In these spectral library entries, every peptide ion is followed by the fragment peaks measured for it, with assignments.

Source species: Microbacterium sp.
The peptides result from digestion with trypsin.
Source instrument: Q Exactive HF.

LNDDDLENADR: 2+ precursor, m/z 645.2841
130.087 16
175.119 60 y1
183.113 73
189.087 24
211.108 24 b2-17
228.134 32 b2
230.078 29 int(ND)
475.227 60 y4
604.269 34 y5
717.359 34 y6
832.384 34 y7
947.409 73 y8
1062.432 100 y9
1159.459 19 y10-17
1176.473 56 y10
Confidence: 99%